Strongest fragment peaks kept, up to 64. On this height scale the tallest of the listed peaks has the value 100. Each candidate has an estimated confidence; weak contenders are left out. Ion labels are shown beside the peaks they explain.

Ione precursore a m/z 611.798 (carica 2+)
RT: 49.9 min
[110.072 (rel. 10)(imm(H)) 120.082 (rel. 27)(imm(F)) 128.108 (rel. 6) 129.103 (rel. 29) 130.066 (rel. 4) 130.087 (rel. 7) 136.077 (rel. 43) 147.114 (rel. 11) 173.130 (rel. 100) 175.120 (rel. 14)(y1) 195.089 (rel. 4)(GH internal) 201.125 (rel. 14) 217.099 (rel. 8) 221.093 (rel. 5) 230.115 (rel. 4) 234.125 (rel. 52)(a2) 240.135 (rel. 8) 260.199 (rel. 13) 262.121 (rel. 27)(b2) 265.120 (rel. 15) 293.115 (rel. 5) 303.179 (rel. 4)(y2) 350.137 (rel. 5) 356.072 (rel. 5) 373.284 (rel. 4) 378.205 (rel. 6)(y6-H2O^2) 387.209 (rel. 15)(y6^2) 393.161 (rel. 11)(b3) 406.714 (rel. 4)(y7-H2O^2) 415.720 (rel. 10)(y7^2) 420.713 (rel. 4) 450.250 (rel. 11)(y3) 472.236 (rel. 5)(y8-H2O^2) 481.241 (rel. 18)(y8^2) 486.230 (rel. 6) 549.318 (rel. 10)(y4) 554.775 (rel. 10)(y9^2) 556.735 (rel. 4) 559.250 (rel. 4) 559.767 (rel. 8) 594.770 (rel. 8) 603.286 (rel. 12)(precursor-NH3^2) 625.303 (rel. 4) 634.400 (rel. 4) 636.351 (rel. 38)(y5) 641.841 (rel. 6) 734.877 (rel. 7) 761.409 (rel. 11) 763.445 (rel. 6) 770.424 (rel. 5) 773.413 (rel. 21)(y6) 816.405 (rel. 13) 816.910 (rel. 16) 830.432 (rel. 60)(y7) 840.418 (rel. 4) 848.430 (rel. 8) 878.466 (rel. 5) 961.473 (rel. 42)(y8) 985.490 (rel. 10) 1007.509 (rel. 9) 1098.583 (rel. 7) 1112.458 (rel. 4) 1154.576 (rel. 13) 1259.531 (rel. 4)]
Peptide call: NFMGHSVFQR
Confidence: 0.99
PTMs: none
Calculated mass: 1221.5713 Da
Explained intensity: 47%
Cleavages seen: 9 of 9
Protein match: Thyrotropin-releasing hormone-degrading ectoenzyme (TRHDE, Q9UKU6)
Precursor neutral mass: 1221.581 Da
Order not shown by the fragments: none

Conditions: This one is from Homo sapiens. MS/MS fragmentation: HCD.